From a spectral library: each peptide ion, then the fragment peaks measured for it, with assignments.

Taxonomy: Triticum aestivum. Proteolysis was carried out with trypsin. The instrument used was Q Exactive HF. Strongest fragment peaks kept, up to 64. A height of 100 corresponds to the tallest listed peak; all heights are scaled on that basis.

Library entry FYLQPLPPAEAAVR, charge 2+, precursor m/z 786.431
101.071   5 <imm(Q)>
131.117   5
136.075   23 <imm(Y)>
175.118   7 <y1>
183.149   5 <internal PL-CO>
208.107   3
211.144   5 <internal PL>
225.123   2
242.149   11 <internal LQ>
249.159   5 <internal YL-CO>
266.149   2 <internal PPA>
277.154   3 <internal YL>
283.143   58 <a2>
294.180   1
298.139   2 <internal PAE>
311.138   48 <b2>
322.175   2
339.202   2 <internal LQP>
345.224   1 <y3>
351.206   1
357.200   3 <y7++>
358.213   1
369.176   1 <internal PAEA>
379.200   2
395.192   6 <internal PPAE>
405.212   2 <internal YLQ>
405.726   17 <y8++>
416.261   10 <y4>
424.222   8 <b3>
433.207   1
438.234   1
439.196   1
440.215   2 <internal PAEAA>
441.248   3
466.228   4 <internal PPAEA>
493.279   1
509.270   2
521.276   1
537.265   5 <internal PPAEAA>
539.280   1 <internal PAEAAV>
545.303   2 <y5>
552.279   1 <b4>
565.818   4 <y11-H2O++>
608.338   2
616.341   2 <y6>
636.333   5
653.360   1
654.347   1
696.366   1 <y7-NH3>
713.393   11 <y7>
747.401   1
750.413   4
792.434   2 <y8-H2O>
793.418   9 <y8-NH3>
810.445   45 <y8>
846.474   1
923.528   6 <y9>
1002.563   1 <y10-H2O>
1003.555   2 <y10-NH3>
1020.580   100 <y10>
1130.629   1 <y11-H2O>
1131.615   7 <y11-NH3>
1148.638   4 <y11>
1261.725   2 <y12>
Estimated confidence: 0.99

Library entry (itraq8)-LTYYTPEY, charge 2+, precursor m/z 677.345
104.053   13
110.071   22
136.075   100 <imm(Y)>
139.086   9
141.093   25
143.100   11
143.108   10
145.100   14
145.109   9
147.109   15
149.116   10
158.092   7
159.091   8
159.103   11
161.110   8
163.110   10
165.054   14
171.112   7 <internal TP-CO>
175.118   26
182.080   23 <y1>
194.128   11
199.107   85 <internal TP>
201.183   32
203.183   28
205.189   9
209.697   7
209.711   9
212.102   9
219.193   21
221.193   15
227.102   90 <internal PE>
237.122   6
247.107   10
293.112   41 <y2-H2O>
304.224   9
305.208   21 <intact tag>
376.245   28
390.164   9 <y3-H2O>
390.297   9 <a1>
404.275   11
408.175   60 <y3>
418.292   58 <b1>
451.314   11
475.312   11
501.329   34 <b2-H2O>
507.282   12
519.340   33 <b2>
638.373   7
654.405   14 <a3>
664.391   22 <b3-H2O>
682.402   45 <b3>
718.380   7
719.385   12
775.404   8
817.467   13 <a4>
845.465   34 <b4>
851.430   10
902.484   7
928.502   27 <b5-H2O>
946.513   25 <b5>
948.500   9
1047.565   16
1048.570   19
1181.573   7
Estimated confidence: 0.99